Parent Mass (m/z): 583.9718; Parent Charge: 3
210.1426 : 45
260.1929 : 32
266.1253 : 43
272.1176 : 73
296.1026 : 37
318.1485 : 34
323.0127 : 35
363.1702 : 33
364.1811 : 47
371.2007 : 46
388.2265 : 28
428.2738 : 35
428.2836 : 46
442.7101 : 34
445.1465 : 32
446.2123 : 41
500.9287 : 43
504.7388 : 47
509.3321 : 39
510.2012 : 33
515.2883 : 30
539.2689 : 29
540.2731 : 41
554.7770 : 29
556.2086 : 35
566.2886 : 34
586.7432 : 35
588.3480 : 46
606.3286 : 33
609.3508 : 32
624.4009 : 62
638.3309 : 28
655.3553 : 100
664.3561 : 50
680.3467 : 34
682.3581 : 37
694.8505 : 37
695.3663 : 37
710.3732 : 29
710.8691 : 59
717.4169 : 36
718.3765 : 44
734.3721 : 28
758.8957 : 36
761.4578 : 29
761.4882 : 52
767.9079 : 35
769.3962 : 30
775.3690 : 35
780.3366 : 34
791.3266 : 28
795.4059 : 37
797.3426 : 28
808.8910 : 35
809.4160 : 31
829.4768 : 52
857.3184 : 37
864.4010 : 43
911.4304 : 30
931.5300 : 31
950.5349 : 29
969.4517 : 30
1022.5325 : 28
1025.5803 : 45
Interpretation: SQPQHFTYHPVPAIK (99%)
Modifications: none | Elemental formula: C82H120N22O21 | Explained intensity: 21% | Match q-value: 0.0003 | Measured neutral mass: 1748.894 Da | Residues whose order the peaks leave open: S1-Q2, P3-Q4, H5-F6, T7-Y8, P10-V11, P12-A13, I14-K15
Labelled peaks: 260.1929 (y2), 428.2836 (y4), 624.4009 (y6), 761.4578 (y7), 1025.5803 (y9), 655.3553 (y11^2+), 767.9079 (y13^2+), 363.1702 (b6^2+), 710.3732 (y12-18^2+), 710.8691 (y12-17^2+), 758.8957 (y13-18^2+)

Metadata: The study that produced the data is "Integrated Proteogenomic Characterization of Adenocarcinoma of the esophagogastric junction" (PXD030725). Biological source: Homo sapiens. The sample: material: esophagogastric junction tissue. Proteolysis was carried out with trypsin. Instrument = autoflex.